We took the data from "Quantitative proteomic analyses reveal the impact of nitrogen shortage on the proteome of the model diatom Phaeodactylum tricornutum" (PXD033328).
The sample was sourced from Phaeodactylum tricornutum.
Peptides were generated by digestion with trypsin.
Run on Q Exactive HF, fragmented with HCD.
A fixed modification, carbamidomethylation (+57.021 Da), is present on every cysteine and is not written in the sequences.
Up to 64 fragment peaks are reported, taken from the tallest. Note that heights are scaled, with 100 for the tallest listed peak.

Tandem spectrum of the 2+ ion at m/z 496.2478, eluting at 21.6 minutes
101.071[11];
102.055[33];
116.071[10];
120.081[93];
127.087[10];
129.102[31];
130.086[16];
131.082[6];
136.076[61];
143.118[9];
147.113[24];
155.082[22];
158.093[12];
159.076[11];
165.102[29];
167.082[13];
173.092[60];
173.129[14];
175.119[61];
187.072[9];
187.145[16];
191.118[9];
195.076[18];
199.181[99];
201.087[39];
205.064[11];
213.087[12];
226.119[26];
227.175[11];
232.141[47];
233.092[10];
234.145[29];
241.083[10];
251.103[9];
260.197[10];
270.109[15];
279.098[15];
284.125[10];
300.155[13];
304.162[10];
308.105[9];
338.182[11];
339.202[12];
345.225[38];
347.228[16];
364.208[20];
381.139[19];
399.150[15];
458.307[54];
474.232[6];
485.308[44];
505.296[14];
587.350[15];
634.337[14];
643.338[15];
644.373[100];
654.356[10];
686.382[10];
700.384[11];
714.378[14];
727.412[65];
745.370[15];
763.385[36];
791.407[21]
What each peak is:
175.119 → y1 +R
232.141 → y2 +G
345.225 → y3 +L
458.307 → y4 +L
587.350 → y5 +E
644.373 → y6 +G
791.407 → y7 +M(+15.99)
201.087 → b2 +AE
158.093 → y1-NH3
727.412 → y7-CH4SO
284.125 → b3-CH4SO
173.092 → a2
300.155 → int GEL
102.055 → imm(E)
Candidate: AEM(+15.99)GELLGR [very high]
Modified residues: oxidation on M3 | Intensity explained: 37% | Residues whose order the peaks leave open: A1-E2
Likely interfering peptide: LIEEGTLSK/2 at m/z 495.28, with y1 147.113, b2 227.175, y2 234.145, y3 347.228, y5 505.296, y6 634.337, y7 763.385